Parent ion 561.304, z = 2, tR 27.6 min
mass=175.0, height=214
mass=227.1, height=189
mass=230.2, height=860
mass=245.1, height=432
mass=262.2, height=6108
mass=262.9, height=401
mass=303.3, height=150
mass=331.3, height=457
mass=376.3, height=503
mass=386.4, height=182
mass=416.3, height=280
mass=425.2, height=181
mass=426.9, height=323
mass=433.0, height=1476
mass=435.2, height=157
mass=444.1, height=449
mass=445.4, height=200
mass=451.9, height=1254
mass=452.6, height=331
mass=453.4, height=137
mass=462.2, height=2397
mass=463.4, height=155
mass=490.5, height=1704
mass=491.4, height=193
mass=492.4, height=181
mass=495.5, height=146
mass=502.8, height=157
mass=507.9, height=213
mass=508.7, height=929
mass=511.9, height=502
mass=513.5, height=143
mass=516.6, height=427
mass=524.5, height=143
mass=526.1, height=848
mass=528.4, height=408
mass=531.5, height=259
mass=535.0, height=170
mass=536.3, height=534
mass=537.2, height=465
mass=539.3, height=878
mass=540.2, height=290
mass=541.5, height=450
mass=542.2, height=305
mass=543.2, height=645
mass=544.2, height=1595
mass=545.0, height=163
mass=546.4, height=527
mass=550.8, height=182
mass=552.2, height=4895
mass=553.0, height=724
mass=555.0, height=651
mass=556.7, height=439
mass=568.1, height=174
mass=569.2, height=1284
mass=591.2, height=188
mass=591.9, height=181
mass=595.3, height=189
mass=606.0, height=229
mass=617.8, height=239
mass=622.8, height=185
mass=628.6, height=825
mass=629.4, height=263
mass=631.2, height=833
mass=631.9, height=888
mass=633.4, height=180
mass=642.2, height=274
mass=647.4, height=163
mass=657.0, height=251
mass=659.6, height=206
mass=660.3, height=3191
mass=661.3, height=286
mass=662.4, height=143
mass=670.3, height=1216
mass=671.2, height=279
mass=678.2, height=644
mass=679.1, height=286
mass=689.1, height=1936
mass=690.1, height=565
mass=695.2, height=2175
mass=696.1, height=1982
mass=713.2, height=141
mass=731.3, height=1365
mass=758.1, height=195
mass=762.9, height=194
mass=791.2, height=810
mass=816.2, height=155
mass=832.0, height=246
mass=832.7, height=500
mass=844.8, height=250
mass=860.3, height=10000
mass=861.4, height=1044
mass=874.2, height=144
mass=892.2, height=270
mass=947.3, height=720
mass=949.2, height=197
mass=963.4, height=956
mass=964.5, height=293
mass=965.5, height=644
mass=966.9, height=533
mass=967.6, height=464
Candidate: [TMT6plex]-TISEAESR
P(correct): 99%
Modified residues: a TMT 6/10/11-plex tag on the N-terminus; Theoretical neutral mass: 1120.5927 Da; Matched intensity: 43%; Bond coverage: 6 of 7; Source protein: Golgi apparatus membrane protein TVP23 homolog B (Tvp23b, Q9D8T4); Residues: 118-125; Precursor neutral mass: 1120.593 Da; Stretches of unproven order: S3-E4
Peak identities:
175.0  y1
245.1  y2-NH3
262.2  y2
416.3  a2
462.2  y4
463.4  y4 13C
552.2  precursor-H2O++
642.2  b4-H2O
660.3  b4
678.2  y6
679.1  y6 13C
731.3  b5
791.2  y7
860.3  b6
861.4  b6 13C

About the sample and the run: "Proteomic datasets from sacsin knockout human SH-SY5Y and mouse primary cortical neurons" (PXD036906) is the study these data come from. The sample material stems from Mus musculus. Proteins were digested with trypsin. Fragmentation used: CID. Fragment masses are of low resolution, good to about 0.5 m/z.